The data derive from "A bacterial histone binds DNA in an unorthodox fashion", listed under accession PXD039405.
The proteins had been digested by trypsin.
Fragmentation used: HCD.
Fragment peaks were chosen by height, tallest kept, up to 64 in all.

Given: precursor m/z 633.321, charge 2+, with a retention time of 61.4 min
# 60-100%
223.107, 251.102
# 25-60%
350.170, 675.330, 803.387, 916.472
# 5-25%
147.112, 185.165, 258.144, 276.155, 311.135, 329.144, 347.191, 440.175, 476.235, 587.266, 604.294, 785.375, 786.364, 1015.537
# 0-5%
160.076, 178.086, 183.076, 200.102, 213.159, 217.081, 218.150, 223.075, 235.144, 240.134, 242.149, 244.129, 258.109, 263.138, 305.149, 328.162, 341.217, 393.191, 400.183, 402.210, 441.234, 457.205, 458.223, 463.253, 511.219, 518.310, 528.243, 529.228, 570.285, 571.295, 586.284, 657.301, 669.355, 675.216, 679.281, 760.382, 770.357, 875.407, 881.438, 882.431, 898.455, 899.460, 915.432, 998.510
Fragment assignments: 147.11 = y1 +K; 276.16 = y2 +E; 347.19 = y3 +A; 476.24 = y4 +E; 604.29 = y5 +Q; 675.33 = y6 +A; 803.39 = y7 +Q; 916.47 = y8 +L; 1015.54 = y9 +V; 251.10 = b2 +SY; 350.17 = b3 +V; 463.25 = b4 +L; 258.14 = y2-H2O; 458.22 = y4-H2O; 586.28 = y5-H2O; 587.27 = y5-NH3; 785.38 = y7-H2O; 786.36 = y7-NH3; 393.19 = y7-H2O^2+; 898.46 = y8-H2O; 998.51 = y9-NH3; 223.11 = a2; 185.17 = int. VL-CO; 200.10 = int. QA; 213.16 = int. VL; 235.14 = int. YV-CO; 242.15 = int. LQ; 258.11 = int. QE; 263.14 = int. YV; 311.14 = int. AQE-H2O; 328.16 = int. QAQ; 329.14 = int. AQE; 341.22 = int. VLQ; 400.18 = int. AQEA; 457.21 = int. QAQE
Match: SYVLQAQEAEK
Conf.: 0.99
Close rivals: none
Modified residues: none | Calculated mass: 1264.6299 Da | Intensity explained: 90% | Bonds covered: 9 of 10 | Protein: RNA polymerase sigma factor SigA (rpoD, Q6MR57) | Species: Bdellovibrio bacteriovorus | Residues whose order the peaks leave open: S1-Y2